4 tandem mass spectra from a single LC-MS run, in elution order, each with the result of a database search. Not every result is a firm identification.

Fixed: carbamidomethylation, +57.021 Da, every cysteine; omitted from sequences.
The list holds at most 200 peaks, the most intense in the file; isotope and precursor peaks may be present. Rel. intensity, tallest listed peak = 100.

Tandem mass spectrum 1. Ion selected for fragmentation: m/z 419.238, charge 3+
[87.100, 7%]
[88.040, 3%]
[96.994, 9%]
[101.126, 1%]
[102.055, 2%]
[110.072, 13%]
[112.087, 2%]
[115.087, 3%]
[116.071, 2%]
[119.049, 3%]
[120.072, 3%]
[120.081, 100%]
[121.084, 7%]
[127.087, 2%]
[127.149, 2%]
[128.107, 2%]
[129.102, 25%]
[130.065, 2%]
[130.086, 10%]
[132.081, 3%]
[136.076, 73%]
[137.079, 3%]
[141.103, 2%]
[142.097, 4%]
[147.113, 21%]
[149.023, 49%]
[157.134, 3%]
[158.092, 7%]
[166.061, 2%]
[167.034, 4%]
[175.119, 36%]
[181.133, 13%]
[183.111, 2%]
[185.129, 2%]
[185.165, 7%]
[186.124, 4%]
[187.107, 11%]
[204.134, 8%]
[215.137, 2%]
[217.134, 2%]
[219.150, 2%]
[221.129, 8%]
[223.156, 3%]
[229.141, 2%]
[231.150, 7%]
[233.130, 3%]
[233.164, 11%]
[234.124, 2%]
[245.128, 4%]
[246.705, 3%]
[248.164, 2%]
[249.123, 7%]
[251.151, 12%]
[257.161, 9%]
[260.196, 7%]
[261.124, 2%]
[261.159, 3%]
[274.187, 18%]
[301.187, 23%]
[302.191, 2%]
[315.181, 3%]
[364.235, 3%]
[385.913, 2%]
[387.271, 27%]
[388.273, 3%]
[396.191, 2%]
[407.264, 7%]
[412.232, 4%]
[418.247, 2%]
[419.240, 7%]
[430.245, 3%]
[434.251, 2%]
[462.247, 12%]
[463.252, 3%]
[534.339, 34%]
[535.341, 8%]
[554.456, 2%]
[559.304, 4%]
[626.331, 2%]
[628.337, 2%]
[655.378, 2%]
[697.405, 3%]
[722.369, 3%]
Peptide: KWFPYFLVR (confident)
Marked peaks:
m/z 120.08: imm(F)
m/z 136.08: imm(Y)
m/z 175.12: y1
m/z 534.34: y4
m/z 387.27: y3
m/z 274.19: y2
m/z 462.25: b3
m/z 233.16: int FL-CO
m/z 257.16: y2-NH3
m/z 535.34: y4 iso1
m/z 419.24: precursor+++
m/z 121.08: imm(F) iso1
m/z 158.09: b2++
m/z 245.13: int FP
m/z 559.30: b4
m/z 137.08: imm(Y) iso1
m/z 261.16: int FL
m/z 388.27: y3 iso1
m/z 722.37: b5
m/z 315.18: b2
m/z 233.13: int PY-CO
m/z 463.25: b3 iso1
m/z 697.41: y5
m/z 217.13: int FP-CO
m/z 261.12: int PY
m/z 112.09: imm(R-NH3)
m/z 434.25: a3

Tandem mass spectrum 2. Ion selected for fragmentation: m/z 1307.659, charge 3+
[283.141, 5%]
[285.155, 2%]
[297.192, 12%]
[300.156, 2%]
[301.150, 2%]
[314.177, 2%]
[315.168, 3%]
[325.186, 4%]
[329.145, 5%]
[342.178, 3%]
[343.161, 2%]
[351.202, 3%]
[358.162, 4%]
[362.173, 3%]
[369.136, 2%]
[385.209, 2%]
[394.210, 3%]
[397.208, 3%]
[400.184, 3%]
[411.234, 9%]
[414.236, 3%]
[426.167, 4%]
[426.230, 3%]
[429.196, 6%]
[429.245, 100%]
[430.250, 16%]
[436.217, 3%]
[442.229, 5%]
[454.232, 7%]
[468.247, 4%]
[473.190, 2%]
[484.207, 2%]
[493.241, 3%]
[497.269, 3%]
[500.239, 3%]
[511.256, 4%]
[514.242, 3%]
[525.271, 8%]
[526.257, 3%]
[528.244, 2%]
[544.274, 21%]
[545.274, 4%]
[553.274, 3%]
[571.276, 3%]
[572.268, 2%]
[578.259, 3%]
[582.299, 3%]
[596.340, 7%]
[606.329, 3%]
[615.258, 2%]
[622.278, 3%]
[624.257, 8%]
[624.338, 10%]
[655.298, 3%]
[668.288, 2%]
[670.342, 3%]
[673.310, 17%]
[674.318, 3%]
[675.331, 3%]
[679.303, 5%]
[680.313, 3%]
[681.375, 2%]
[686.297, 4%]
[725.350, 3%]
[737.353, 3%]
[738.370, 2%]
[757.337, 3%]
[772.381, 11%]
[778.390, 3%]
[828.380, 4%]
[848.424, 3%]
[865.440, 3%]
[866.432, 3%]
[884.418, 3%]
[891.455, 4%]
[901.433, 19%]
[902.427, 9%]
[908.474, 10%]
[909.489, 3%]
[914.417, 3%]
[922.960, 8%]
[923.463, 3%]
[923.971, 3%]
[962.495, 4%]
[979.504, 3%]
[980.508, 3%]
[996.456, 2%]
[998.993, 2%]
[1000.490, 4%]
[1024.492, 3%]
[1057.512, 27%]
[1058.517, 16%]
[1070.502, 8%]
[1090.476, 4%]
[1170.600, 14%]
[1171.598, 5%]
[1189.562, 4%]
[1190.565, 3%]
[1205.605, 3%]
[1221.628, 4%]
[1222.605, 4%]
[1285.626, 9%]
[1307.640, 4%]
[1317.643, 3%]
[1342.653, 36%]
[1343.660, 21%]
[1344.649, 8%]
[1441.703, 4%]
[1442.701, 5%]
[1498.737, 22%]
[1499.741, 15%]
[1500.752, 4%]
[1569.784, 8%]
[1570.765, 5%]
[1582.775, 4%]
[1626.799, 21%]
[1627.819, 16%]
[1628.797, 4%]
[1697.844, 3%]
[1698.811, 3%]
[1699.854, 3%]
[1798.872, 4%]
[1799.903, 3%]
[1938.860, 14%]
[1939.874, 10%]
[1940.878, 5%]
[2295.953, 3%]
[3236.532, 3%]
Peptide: no confident match

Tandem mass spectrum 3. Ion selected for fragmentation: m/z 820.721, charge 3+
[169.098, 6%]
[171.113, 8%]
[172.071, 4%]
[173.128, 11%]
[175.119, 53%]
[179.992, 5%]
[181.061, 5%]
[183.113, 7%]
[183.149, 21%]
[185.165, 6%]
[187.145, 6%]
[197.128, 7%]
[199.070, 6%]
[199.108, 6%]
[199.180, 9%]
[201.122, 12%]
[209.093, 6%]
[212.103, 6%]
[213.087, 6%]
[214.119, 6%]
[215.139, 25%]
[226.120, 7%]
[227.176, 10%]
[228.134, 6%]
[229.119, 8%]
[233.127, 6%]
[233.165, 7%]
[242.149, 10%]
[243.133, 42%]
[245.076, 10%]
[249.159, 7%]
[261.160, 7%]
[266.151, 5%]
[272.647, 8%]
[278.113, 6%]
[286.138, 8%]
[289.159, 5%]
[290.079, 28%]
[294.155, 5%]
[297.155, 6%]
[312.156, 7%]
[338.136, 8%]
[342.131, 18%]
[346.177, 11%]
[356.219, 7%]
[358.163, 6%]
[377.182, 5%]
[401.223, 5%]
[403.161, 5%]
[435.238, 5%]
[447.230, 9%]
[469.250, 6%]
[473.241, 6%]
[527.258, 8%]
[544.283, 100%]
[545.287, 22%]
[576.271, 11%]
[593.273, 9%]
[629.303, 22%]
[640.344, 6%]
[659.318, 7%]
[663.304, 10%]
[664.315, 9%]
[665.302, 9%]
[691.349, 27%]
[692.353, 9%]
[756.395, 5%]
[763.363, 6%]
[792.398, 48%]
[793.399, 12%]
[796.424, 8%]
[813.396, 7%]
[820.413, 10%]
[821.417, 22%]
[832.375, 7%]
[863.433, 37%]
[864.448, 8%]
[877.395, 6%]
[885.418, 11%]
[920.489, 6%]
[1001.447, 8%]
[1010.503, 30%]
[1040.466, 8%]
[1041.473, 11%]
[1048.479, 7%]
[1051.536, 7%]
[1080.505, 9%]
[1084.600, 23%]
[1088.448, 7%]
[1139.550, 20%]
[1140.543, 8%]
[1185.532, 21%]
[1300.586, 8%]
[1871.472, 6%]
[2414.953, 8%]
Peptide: LELEDEGVYICEFATFPTGNR (confident)
Marked peaks:
m/z 544.28: y5
m/z 175.12: y1
m/z 792.40: y7
m/z 243.13: b2
m/z 863.43: y8
m/z 1010.50: y9
m/z 290.08: int CE
m/z 691.35: y6
m/z 215.14: a2
m/z 545.29: y5 iso1
m/z 1139.55: y10
m/z 793.40: y7 iso1
m/z 346.18: int TFP
m/z 885.42: b8
m/z 245.08: int ED
m/z 692.35: y6 iso1
m/z 447.23: y4
m/z 171.11: int PT-CO
m/z 286.14: int EGV
m/z 272.65: y5++
m/z 527.26: y5-NH3
m/z 1048.48: b9
m/z 356.22: b3
m/z 199.11: int PT
m/z 403.16: int ICE
m/z 289.16: y2
m/z 172.07: int GN

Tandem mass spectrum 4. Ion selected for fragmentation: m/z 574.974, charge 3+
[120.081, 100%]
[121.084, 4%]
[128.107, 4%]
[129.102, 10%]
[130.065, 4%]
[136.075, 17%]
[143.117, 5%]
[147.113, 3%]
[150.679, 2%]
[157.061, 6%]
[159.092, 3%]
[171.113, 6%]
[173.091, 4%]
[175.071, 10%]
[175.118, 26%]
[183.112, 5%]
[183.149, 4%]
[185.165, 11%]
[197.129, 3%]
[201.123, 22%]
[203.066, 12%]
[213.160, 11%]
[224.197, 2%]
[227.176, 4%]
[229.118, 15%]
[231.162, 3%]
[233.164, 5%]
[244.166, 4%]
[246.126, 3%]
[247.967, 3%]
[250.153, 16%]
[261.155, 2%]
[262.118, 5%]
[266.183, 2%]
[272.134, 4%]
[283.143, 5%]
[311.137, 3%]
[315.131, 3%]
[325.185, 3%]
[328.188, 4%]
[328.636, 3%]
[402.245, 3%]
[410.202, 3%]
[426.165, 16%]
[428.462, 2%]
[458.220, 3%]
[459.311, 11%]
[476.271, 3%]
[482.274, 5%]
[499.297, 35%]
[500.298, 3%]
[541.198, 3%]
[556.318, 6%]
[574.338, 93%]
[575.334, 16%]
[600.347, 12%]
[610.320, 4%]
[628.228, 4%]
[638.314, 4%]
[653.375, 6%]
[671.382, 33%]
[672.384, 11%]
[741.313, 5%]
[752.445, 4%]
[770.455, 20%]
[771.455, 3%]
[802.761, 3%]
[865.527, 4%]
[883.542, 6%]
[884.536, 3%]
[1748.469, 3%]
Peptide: SDFYDIVLVATPLNR (confident)
Marked peaks:
m/z 120.08: imm(F)
m/z 499.30: y4
m/z 671.38: y6
m/z 175.12: y1
m/z 201.12: int DI-CO
m/z 770.46: y7
m/z 136.08: imm(Y)
m/z 250.15: y4++
m/z 426.17: int DFY
m/z 229.12: int DI
m/z 203.07: b2
m/z 600.35: y5
m/z 213.16: int IV
m/z 672.38: y6 iso1
m/z 185.17: int IV-CO
m/z 175.07: a2
m/z 883.54: y8
m/z 653.38: y6-H2O
m/z 171.11: int VA
m/z 143.12: int VA-CO
m/z 283.14: int FY-CO
m/z 741.31: b6
m/z 482.27: y4-NH3
m/z 752.45: y7-H2O
m/z 272.13: y2-NH3
m/z 173.09: int AT
m/z 865.53: y8-H2O
m/z 328.19: int DIV
m/z 628.23: b5
m/z 121.08: imm(F) iso1
m/z 402.25: y3
m/z 311.14: int FY
m/z 500.30: y4 iso1
m/z 325.19: int PLN
m/z 771.46: y7 iso1

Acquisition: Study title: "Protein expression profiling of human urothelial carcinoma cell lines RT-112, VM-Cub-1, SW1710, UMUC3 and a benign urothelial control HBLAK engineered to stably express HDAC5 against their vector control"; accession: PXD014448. The sample is from Homo sapiens. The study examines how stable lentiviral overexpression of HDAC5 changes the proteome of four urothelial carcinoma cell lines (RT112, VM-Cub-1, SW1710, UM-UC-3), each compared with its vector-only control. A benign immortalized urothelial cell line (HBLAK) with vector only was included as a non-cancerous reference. Cells lysed in urea/thiourea/CHAPS buffer, proteins stacked in acrylamide gel, in-gel trypsin digestion; label-free LC-MS on Ultimate 3000 RSLC with 2 h gradient and Q Exactive Plus, data-dependent top10; MaxQuant LFQ. The sample: strain: RT-112; material: cultured cells; genotype: empty vector control; health: urothelial carcinoma; medium: DMEM GlutaMAX with 10% fetal calf serum. The proteins underwent trypsin digestion. The fragments were produced by HCD.